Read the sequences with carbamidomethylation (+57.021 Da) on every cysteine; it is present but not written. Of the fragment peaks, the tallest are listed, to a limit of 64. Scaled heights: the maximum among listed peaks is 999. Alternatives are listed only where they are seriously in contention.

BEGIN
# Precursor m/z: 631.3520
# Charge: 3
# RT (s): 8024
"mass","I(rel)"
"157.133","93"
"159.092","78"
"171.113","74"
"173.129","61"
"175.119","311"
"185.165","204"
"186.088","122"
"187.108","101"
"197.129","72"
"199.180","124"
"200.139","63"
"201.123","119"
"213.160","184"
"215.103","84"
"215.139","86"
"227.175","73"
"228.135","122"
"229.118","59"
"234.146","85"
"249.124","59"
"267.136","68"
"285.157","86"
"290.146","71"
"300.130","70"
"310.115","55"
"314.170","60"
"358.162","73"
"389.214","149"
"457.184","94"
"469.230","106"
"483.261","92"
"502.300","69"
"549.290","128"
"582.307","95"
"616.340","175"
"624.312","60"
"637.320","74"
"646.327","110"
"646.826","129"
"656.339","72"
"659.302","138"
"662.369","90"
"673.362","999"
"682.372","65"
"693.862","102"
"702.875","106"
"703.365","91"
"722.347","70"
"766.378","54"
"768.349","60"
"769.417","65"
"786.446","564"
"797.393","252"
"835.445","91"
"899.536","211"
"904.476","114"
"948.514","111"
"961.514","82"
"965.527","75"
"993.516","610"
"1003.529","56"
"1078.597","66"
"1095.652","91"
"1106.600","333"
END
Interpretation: GGILFGHDPVILGNLVDR
Match confidence: 0.99
Next best: none found
Modified residues: none | Formula: C86H138N24O24 | Theoretical neutral mass: 1891.0316 Da | Precursor error: +1.4 ppm | Explained intensity: 65% | Bonds covered: 11 of 17 | Species: Aquifex aeolicus | Order not shown by the fragments: G1-I3, L4-H7, P9-V10
Annotated peaks: {"171.113": "internal GI", "175.119": "y1", "185.165": "internal VI-CO", "187.108": "internal VD-CO", "197.129": "internal PV", "199.180": "internal IL-CO", "200.139": "a3", "213.160": "internal VI", "215.103": "internal VD", "227.175": "internal IL", "228.135": "b3", "285.157": "internal LGN", "290.146": "y2", "310.115": "internal GHD", "389.214": "y3", "457.184": "internal FGHD", "502.300": "y4", "616.340": "y5", "656.339": "y6-NH3", "673.362": "y6", "682.372": "b7", "769.417": "y7-NH3", "786.446": "y7", "797.393": "b8", "899.536": "y8", "965.527": "a10", "993.516": "b10", "1078.597": "a11", "1095.652": "y10", "1106.600": "b11"}

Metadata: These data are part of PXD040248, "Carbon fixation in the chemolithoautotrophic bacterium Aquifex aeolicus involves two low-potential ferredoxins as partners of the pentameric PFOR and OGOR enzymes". organism=Aquifex aeolicus. Conditions of this sample: strain: VF5; material: cells; medium: SME mineral medium with thiosulfate under H2/CO2; time: late exponential phase; extract: total protein extract (5% SDS), S-Trap digestion. Proteins were cut into peptides with trypsin. The fragmentation method was HCD, and the measurements were made on Q Exactive.